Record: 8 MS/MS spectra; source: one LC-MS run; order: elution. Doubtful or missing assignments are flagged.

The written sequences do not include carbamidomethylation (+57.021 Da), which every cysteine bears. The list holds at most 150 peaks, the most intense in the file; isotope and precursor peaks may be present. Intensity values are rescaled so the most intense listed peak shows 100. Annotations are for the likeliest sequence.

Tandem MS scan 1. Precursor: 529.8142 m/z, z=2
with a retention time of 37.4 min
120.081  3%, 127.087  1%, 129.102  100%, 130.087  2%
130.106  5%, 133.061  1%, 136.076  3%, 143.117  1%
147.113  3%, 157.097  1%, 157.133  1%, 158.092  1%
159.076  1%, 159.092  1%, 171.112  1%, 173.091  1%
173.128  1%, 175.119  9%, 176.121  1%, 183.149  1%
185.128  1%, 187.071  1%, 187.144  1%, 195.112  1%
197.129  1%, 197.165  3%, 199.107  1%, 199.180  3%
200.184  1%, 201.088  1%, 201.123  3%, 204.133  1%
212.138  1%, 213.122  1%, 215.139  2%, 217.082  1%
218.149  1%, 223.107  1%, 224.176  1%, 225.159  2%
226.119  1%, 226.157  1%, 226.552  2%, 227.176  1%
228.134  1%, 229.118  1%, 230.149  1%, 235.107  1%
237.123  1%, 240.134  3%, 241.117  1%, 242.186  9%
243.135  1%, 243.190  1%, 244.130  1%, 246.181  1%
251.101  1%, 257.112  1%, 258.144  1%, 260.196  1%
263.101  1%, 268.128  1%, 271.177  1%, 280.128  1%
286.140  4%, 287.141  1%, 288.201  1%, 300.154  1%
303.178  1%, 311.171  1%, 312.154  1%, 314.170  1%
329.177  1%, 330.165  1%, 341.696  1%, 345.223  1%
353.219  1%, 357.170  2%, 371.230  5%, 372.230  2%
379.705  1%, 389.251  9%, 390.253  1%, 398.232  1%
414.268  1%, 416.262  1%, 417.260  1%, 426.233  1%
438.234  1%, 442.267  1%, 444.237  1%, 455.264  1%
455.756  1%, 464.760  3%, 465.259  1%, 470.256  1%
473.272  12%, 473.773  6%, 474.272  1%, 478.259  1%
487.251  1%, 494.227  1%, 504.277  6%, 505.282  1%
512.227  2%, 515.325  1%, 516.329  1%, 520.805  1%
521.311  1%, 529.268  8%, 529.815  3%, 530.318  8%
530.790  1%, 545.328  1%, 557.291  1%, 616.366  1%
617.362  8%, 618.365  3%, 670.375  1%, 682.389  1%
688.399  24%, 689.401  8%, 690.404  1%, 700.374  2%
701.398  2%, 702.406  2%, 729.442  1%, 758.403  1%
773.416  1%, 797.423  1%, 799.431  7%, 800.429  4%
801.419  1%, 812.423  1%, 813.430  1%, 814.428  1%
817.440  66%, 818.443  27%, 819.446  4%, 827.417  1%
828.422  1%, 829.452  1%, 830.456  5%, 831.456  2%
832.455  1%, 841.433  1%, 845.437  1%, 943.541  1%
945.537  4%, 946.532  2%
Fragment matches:
y1 +R 175.12
y2 +I 288.20
y3 +T 389.25
y4 +D 504.28
y5 +I 617.36
y6 +A 688.40
y7 +E 817.44
y8 +K 945.54
y8(2+) 473.27
b2 +LK 242.19
b3 +E 371.23
b4 +A 442.27
b6 +ID 670.38
y1-17 158.09
y2-17 271.18
y4-17 487.25
y4-17(2+) 244.13
y7-18 799.43
y8-17(2+) 464.76
b2-18 224.18
b2-17 225.16
b3-18 353.22
b4-17(2+) 213.12
a4 414.27
p-18(2+) 520.81
p(2+) 529.82
internal AI-28 157.13
internal EA-28 173.09
internal AI 185.13
internal TI-28 187.14
internal TI-18 197.13
internal EA 201.09
internal ID-28 201.12
internal TI 215.14
internal DT 217.08
internal ID 229.12
internal KE-28 230.15
internal KE-18 240.13
internal KE 258.14
internal AID 300.15
internal IDT-18 312.15
internal EAI 314.17
internal IDT 330.17
y1 isotope 176.12
b2 isotope 243.19
b3 isotope 372.23
y3 isotope 390.25
y8-17(2+) isotope 465.26
y8(2+) isotope 473.77
y8(2+) 2nd isotope 474.27
y4 isotope 505.28
y5 isotope 618.37
y6 isotope 689.40
y6 2nd isotope 690.40
y7-18 isotope 800.43
y7 isotope 818.44
y7 2nd isotope 819.45
y8 isotope 946.53
Peptide candidates: {"LKEAIDTIR": "confident"}
Theoretical neutral mass: 1057.6132 Da

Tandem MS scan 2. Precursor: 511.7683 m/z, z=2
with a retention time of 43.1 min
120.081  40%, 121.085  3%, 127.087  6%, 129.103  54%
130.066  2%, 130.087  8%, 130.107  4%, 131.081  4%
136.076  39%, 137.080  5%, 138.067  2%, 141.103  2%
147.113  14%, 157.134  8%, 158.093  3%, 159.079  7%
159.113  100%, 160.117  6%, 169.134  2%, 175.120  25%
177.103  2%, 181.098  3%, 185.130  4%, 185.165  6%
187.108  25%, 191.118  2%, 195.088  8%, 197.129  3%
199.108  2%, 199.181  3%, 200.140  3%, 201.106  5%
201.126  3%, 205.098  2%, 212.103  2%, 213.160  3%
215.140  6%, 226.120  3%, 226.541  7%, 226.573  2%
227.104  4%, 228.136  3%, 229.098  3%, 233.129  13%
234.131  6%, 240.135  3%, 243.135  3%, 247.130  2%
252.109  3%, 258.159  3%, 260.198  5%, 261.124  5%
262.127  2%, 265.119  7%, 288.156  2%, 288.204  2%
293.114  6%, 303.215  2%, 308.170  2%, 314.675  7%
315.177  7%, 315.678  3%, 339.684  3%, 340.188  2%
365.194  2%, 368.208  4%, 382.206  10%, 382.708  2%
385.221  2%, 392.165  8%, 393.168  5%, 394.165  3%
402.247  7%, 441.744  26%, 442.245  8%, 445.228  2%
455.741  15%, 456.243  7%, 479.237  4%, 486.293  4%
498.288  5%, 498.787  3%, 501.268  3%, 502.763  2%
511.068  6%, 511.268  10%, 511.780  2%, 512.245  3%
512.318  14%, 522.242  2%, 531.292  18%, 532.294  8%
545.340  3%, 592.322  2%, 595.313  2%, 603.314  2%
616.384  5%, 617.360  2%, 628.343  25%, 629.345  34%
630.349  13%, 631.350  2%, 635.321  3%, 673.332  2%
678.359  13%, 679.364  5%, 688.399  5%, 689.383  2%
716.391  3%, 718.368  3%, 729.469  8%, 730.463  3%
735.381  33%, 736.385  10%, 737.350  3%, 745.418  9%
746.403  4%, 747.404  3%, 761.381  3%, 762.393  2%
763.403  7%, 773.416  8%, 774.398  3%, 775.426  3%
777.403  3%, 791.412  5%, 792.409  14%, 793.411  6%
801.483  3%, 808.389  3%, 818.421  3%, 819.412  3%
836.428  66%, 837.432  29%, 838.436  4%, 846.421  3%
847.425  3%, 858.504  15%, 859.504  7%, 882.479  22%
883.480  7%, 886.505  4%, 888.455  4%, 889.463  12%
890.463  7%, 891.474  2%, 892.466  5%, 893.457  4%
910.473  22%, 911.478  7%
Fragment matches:
y1 +R 175.12
y2 +I 288.20
y3 +N 402.25
y4 +E 531.29
y5 +F 678.36
y5(2+) 339.68
y6 +G 735.38
y7 +T 836.43
b2 +SV 187.11
b3 +T 288.16
y1-17 158.09
y3-17 385.22
y7-18 818.42
a2 159.11
p-18(2+) 502.76
Imm-F 120.08
Imm-F isotope 121.09
a2 isotope 160.12
y5(2+) isotope 340.19
y4 isotope 532.29
y5 isotope 679.36
y6 isotope 736.39
y7 isotope 837.43
y7 2nd isotope 838.44
Peptide candidates: {"SVTGFENIR": "confident"}
Theoretical neutral mass: 1021.5193 Da

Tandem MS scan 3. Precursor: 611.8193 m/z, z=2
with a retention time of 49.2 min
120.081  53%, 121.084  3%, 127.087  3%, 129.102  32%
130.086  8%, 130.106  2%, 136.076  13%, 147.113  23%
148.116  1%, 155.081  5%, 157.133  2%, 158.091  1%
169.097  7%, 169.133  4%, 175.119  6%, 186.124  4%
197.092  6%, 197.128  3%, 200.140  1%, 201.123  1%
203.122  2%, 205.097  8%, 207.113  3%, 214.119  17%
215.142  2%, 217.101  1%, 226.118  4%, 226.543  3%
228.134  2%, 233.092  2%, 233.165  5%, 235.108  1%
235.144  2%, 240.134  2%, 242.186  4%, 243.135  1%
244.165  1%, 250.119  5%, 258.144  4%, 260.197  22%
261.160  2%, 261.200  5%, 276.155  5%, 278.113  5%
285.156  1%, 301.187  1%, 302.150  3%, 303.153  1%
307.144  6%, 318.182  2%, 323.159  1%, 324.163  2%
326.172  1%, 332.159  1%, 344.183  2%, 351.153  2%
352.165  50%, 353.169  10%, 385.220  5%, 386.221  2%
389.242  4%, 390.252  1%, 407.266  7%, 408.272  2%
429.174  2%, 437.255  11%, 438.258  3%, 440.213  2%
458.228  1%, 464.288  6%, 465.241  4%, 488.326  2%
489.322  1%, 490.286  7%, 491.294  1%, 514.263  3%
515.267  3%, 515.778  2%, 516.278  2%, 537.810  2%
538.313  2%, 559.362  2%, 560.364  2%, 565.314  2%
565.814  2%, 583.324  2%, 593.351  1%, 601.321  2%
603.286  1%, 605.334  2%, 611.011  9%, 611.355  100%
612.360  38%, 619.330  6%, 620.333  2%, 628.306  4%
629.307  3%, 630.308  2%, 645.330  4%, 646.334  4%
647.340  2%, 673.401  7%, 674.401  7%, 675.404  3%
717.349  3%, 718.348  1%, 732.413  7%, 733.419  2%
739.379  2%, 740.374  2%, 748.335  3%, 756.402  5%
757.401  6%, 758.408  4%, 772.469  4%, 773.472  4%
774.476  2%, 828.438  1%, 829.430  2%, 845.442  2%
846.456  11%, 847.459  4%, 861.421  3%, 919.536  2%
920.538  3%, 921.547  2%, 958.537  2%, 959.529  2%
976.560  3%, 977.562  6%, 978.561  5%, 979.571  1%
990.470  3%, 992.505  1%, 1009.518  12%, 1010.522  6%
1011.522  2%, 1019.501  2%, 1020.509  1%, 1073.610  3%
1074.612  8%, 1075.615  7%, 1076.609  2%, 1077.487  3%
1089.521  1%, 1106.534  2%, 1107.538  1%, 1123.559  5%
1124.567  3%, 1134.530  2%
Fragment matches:
y1 +K 147.11
y2 +E 276.16
y3 +I 389.24
y4 +T 490.29
y5 +E 619.33
y6 +L 732.41
y7 +N 846.46
y8 +Y 1009.52
y9 +N 1123.56
b2 +VN 214.12
y1-18 129.10
y1-17 130.09
y2-18 258.14
y5-18 601.32
y7-18 828.44
y7-17 829.43
y9-17 1106.53
b2-17 197.09
a2 186.12
internal LET-18 326.17
internal LET 344.18
internal NLET 458.23
Imm-Y 136.08
y1-18 isotope 130.11
y1 isotope 148.12
y4 isotope 491.29
y5 isotope 620.33
y6 isotope 733.42
y7 isotope 847.46
y8 isotope 1010.52
y8 2nd isotope 1011.52
y9-17 isotope 1107.54
y9 isotope 1124.57
Peptide candidates: {"VNYNLETIEK": "confident"}
Theoretical neutral mass: 1221.6241 Da

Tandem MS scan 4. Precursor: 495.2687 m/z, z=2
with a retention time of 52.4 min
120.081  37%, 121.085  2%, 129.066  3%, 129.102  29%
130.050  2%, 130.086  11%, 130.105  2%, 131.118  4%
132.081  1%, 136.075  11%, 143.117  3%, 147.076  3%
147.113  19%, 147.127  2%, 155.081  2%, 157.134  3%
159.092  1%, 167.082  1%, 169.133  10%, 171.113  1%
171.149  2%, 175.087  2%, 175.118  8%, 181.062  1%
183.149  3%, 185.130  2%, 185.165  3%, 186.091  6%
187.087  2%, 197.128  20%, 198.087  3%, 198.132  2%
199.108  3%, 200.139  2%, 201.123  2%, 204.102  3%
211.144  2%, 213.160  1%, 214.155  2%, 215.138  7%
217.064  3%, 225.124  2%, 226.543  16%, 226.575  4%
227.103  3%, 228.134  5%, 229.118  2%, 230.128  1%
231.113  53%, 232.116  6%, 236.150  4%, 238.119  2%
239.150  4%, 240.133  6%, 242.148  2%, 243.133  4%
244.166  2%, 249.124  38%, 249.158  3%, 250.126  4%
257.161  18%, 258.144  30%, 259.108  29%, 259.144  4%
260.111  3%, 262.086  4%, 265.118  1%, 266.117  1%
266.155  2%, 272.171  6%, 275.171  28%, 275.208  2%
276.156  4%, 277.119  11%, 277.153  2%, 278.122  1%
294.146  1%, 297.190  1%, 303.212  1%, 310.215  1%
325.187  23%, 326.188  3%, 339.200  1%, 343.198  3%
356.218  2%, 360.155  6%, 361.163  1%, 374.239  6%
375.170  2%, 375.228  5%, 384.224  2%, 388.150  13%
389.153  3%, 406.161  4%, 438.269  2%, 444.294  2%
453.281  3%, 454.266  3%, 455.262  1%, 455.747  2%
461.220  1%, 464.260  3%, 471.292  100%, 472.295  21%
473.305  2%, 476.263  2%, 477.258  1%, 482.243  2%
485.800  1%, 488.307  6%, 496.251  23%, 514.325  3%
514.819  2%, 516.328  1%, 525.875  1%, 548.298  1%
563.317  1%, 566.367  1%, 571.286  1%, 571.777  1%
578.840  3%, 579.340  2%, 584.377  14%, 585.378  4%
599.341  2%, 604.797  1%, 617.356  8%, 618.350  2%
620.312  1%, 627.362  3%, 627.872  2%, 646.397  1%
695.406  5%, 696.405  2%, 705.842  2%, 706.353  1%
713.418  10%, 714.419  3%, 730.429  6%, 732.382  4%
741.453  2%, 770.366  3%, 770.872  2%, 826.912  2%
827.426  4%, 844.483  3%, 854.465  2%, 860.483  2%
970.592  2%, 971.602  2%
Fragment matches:
y1 +K 147.11
y2 +Q 275.17
y3 +V 374.24
y4 +P 471.29
y4(2+) 236.15
y5 +I 584.38
y6 +E 713.42
y7 +F 860.48
b2 +EF 277.12
b3 +E 406.16
y1-18 129.10
y1-17 130.09
y2-18 257.16
y2-17 258.14
y4-18 453.28
y4-17 454.27
y6-18 695.41
b2-18 259.11
b3-18 388.15
a2 249.12
internal PV-28 169.13
internal IP-28 183.15
internal PV 197.13
internal VQ-28 200.14
internal IP 211.14
internal EI-28 215.14
internal EI-18 225.12
internal VQ 228.13
internal EI 243.13
internal PVQ 325.19
internal IPVQ 438.27
Imm-F 120.08
Imm-F isotope 121.09
y1-18 isotope 130.11
internal PV isotope 198.13
a2 isotope 250.13
b2-18 isotope 260.11
b2 isotope 278.12
internal PVQ isotope 326.19
b3-18 isotope 389.15
y4 isotope 472.30
y5 isotope 585.38
y6-18 isotope 696.41
y6 isotope 714.42
Peptide candidates: {"EFEIPVQK": "confident"}
Theoretical neutral mass: 988.5229 Da

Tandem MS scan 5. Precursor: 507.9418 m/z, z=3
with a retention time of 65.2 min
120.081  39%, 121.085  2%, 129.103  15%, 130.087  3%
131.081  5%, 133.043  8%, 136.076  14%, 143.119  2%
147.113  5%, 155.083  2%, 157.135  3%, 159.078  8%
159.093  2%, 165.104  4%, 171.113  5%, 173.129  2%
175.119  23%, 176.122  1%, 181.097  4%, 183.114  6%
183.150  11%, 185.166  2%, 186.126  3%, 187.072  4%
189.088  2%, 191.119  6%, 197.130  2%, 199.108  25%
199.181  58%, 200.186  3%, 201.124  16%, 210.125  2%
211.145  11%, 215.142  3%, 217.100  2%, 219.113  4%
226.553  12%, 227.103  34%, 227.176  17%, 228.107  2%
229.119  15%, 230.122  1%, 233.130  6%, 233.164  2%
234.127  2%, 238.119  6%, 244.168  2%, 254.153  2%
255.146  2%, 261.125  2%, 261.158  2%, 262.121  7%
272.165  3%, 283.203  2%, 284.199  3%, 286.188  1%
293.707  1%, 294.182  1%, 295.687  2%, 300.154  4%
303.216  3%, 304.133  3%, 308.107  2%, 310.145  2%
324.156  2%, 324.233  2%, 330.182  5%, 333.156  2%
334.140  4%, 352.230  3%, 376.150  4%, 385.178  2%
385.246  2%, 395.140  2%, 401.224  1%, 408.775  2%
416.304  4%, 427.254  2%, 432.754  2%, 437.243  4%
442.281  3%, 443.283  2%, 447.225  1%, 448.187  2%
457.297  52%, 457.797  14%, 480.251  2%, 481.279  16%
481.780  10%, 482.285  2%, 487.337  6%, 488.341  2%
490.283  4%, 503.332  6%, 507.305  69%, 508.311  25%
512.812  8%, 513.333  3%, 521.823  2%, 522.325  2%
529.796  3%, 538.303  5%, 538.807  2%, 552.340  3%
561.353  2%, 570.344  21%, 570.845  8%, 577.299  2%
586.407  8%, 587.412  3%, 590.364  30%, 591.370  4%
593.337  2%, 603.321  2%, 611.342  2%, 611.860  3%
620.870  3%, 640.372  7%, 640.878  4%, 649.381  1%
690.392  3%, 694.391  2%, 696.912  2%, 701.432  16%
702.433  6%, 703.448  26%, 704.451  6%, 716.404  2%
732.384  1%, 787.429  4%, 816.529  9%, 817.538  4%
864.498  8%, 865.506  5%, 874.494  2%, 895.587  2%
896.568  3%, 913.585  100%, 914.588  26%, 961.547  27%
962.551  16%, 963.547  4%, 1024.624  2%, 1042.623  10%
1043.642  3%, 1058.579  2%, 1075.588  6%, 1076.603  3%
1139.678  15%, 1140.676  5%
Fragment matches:
y1 +R 175.12
y2 +K 303.22
y3 +I 416.30
y4 +A 487.34
y4(2+) 244.17
y5 +V 586.41
y5(2+) 293.71
y6 +D 701.43
y7 +Y 864.50
y7(2+) 432.75
y8 +P 961.55
y8(2+) 481.28
y9 +N 1075.59
y9(2+) 538.30
b2 +ID 229.12
b3 +A 300.15
b4 +F 447.23
y2-17 286.19
y9-17 1058.58
y9-17(2+) 529.80
y10-17(2+) 603.32
a2 201.12
a3 272.17
internal VAI 284.20
internal AFN 333.16
internal DAF 334.14
internal PYD 376.15
internal DAFN 448.19
Imm-F 120.08
Imm-Y 136.08
Imm-F isotope 121.09
y1 isotope 176.12
b2 isotope 230.12
y8(2+) isotope 481.78
y8(2+) 2nd isotope 482.29
y4 isotope 488.34
y9(2+) isotope 538.81
y5 isotope 587.41
y6 isotope 702.43
y7 isotope 865.51
y8 isotope 962.55
y8 2nd isotope 963.55
Peptide candidates: {"IDAFNPYDVAIKR": "confident"}
Theoretical neutral mass: 1520.7987 Da

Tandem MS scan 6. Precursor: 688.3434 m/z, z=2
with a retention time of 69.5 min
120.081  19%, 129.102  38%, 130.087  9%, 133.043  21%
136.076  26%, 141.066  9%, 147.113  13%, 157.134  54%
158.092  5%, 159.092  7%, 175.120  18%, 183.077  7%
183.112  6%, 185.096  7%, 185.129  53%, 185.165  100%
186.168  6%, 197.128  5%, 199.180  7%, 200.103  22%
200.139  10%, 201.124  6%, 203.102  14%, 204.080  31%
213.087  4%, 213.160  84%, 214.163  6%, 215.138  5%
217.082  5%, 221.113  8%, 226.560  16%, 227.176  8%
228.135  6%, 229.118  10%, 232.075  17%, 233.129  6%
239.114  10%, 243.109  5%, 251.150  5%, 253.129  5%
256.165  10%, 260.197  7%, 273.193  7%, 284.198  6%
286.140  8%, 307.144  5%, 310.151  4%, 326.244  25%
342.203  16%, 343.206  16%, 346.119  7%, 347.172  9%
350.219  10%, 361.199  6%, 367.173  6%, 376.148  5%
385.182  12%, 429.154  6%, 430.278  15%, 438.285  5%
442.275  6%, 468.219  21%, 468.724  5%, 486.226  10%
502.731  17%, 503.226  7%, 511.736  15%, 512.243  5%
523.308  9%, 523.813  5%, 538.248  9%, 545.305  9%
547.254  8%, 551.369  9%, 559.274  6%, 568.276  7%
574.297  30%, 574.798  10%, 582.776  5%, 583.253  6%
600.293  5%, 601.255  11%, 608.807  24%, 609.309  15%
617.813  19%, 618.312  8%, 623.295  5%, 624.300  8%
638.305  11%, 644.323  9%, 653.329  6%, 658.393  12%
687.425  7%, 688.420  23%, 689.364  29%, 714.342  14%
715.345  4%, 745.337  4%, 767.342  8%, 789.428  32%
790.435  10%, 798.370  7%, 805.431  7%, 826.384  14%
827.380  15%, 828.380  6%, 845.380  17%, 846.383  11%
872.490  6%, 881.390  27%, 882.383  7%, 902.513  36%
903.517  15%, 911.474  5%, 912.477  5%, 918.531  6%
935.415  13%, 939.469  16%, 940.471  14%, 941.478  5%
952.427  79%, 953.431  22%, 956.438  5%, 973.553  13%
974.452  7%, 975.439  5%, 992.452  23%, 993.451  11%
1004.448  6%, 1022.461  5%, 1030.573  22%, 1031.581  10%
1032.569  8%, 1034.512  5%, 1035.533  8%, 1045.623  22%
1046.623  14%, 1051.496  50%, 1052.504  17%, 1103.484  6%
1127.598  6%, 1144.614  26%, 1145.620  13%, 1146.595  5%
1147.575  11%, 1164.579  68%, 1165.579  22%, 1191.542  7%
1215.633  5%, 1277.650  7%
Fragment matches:
y1 +R 175.12
y4 +IAA 430.28
y5 +D 545.31
y6 +L 658.39
y7 +M 789.43
y8 +L 902.51
y9 +A 973.55
y10 +G 1030.57
y11 +N 1144.61
b2 +CA 232.08
b3 +N 346.12
y1-17 158.09
y11-17 1127.60
a1 133.04
a2 204.08
y7 isotope 790.44
y8 isotope 903.52
y10 isotope 1031.58
y11 isotope 1145.62
Peptide candidates: {"CANGALMLDIAAR": "confident"}
Theoretical neutral mass: 1374.6748 Da

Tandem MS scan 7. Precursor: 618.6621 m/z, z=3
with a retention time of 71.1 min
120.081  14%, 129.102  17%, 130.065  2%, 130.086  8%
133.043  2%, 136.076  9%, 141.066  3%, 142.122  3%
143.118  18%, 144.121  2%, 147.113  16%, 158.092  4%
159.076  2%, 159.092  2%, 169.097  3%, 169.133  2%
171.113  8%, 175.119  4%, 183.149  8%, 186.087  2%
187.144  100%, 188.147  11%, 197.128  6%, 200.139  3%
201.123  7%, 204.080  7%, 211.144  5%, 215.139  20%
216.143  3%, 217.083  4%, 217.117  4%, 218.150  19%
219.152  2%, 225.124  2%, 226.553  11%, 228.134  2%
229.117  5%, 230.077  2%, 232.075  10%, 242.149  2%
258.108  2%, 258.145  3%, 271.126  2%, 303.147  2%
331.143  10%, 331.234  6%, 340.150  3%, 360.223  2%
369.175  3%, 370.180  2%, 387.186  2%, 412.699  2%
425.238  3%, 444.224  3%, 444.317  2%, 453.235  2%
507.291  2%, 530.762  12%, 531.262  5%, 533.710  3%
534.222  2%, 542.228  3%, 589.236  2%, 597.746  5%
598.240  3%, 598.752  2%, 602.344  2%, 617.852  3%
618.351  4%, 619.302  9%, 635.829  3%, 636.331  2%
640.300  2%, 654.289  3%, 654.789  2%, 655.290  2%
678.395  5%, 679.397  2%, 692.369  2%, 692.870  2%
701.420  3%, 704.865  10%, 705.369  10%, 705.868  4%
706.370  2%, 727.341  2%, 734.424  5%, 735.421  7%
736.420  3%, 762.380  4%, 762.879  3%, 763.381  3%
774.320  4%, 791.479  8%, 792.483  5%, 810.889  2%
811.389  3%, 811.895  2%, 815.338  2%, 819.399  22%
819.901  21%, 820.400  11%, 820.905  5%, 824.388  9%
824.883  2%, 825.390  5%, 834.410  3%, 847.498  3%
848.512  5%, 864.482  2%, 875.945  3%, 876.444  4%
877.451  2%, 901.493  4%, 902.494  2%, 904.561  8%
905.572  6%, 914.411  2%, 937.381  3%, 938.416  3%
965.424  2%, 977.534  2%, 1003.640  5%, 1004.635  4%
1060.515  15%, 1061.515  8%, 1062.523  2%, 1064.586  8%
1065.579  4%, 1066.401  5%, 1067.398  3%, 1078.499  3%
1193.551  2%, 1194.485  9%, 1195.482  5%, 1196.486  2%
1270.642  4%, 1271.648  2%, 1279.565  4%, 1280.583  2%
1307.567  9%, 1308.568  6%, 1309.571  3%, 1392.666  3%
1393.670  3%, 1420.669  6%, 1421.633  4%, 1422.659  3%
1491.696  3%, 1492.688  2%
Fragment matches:
y1 +K 147.11
y9 1060.52
y9(2+) 530.76
y11 +PL 1270.64
y11(2+) 635.83
y12(2+) +L 692.37
y1-18 129.10
y1-17 130.09
b2-18 225.12
b3-18 340.15
b4-18 453.24
a2 215.14
a2 isotope 216.14
y9(2+) isotope 531.26
y11(2+) isotope 636.33
y12(2+) isotope 692.87
y9 isotope 1061.52
y9 2nd isotope 1062.52
y11 isotope 1271.65
Peptide candidates: {"EIDILPLPEESEDKVK": "likely"}

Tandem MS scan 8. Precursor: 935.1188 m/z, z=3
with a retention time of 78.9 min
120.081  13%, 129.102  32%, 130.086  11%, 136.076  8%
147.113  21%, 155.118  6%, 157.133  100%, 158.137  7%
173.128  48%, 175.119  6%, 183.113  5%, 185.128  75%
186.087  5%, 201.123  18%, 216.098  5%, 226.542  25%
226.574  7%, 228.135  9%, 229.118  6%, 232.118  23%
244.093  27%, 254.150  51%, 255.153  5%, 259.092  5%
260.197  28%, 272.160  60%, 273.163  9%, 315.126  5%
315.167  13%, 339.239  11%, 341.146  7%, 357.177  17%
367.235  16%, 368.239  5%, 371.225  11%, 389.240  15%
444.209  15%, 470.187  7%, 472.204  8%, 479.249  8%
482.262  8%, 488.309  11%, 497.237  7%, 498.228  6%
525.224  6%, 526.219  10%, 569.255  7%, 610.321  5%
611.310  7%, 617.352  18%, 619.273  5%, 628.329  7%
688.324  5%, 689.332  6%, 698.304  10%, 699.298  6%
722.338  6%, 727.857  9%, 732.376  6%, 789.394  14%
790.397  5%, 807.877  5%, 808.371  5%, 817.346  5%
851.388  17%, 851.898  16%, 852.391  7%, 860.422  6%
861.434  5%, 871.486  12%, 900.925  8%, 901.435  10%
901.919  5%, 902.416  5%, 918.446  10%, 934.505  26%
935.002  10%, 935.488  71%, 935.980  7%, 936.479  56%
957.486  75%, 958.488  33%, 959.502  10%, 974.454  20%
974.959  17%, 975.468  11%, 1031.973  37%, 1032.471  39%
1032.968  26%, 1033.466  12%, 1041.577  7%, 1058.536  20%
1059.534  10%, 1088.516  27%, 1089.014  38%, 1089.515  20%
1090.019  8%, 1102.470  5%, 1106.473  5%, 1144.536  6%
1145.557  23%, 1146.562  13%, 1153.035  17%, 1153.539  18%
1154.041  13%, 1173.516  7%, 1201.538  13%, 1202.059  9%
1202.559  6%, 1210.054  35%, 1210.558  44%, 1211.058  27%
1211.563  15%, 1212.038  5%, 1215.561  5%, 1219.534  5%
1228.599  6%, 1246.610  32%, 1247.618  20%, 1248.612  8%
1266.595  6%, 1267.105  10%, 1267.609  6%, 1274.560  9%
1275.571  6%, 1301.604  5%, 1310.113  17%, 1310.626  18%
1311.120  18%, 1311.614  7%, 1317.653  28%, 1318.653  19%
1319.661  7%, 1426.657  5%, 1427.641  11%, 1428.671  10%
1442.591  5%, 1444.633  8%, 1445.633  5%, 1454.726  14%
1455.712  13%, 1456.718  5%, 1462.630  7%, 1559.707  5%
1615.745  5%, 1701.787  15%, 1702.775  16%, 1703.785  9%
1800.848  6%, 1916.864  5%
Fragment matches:
y1 +K 147.11
y2 +L 260.20
y3 +E 389.24
y4 +V 488.31
y5 +E 617.35
y6 +D 732.38
y7 +G 789.39
y9 +PA 957.49
y9(2+) 479.25
y10 +T 1058.54
y11 +S 1145.56
y12 +T 1246.61
y13 +A 1317.65
y14 +H 1454.73
y14(2+) 727.86
y15(2+) +C 807.88
y16 +S 1701.79
y16(2+) 851.39
y17 +V 1800.85
y17(2+) 900.93
y18(2+) +F 974.45
y19(2+) +D 1031.97
y20(2+) +I 1088.52
y21(2+) +E 1153.04
y22(2+) +N 1210.05
y23(2+) +I 1266.60
y24(2+) +S 1310.11
b2 +AL 185.13
b3 +S 272.16
b6 +INE 628.33
y1-18 129.10
y1-17 130.09
y3-18 371.23
y12-18 1228.60
y22-17(2+) 1201.54
b3-18 254.15
b4-18 367.24
b5-17 482.26
b6-18 610.32
b6-17 611.31
a2 157.13
internal LS-28 173.13
internal LS-18 183.11
internal LS 201.12
internal NE-28 216.10
internal IN 228.14
internal ID 229.12
internal NE 244.09
internal SIN 315.17
internal PAGD 341.15
internal INE 357.18
internal SINE 444.21
internal PAGDE 470.19
internal NEID 472.20
internal PAGDEV 569.26
Imm-F 120.08
a2 isotope 158.14
b3-18 isotope 255.15
b3 isotope 273.16
b4-18 isotope 368.24
y7 isotope 790.40
y16(2+) isotope 851.90
y9 isotope 958.49
y18(2+) isotope 974.96
y18(2+) 2nd isotope 975.47
y19(2+) isotope 1032.47
y19(2+) 2nd isotope 1032.97
y19(2+) 3rd isotope 1033.47
y10 isotope 1059.53
y20(2+) isotope 1089.01
y20(2+) 2nd isotope 1089.52
y20(2+) 3rd isotope 1090.02
y11 isotope 1146.56
y21(2+) isotope 1153.54
y21(2+) 2nd isotope 1154.04
y22(2+) isotope 1210.56
y22(2+) 2nd isotope 1211.06
y22(2+) 3rd isotope 1211.56
y12 isotope 1247.62
y12 2nd isotope 1248.61
y23(2+) isotope 1267.11
y23(2+) 2nd isotope 1267.61
y13 isotope 1318.65
y13 2nd isotope 1319.66
Peptide candidates: {"ALSINEIDFVSCHATSTPAGDEVELK": "confident"}
Theoretical neutral mass: 2802.3382 Da

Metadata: Biological source: Fervidobacterium pennivorans DSM 9078. Experimental condition: strain: DSM 9078; genome: CP003260. Digest: trypsin. Note that the instrument was Orbitrap Exploris 480.